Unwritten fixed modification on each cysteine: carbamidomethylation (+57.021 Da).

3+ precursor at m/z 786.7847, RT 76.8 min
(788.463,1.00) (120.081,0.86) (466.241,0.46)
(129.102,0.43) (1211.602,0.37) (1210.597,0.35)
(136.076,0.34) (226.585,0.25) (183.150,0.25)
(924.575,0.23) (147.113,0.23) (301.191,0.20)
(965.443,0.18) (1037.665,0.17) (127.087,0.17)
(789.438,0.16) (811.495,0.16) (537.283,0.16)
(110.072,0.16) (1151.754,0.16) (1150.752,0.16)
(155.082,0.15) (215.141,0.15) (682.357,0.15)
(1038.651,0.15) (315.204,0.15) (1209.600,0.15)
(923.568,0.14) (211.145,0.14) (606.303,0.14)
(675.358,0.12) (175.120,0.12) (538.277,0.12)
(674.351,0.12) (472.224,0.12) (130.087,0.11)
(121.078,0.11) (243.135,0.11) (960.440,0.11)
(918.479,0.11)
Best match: KGALNVGAVLILPEGFELAPPD(-18.01)R
Confidence: weak
Measured neutral mass: 2357.332 Da
Ions assigned: 175.12 [y1 +R]; 466.24 [y4 +PPD(-18.01)]; 537.28 [y5 +A]; 1209.60 [y11]; 923.57 [b10]; 120.08 [b3-H2O++]

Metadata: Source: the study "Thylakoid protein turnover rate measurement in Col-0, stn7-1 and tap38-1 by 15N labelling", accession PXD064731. The biological source of the sample is Arabidopsis thaliana. The sample: strain: Col-0; genotype: wild type; treatment: 15N metabolic labelling. The proteins were cleaved with trypsin. Mass spectrometer: Orbitrap Exploris 240. Fragmentation method: HCD.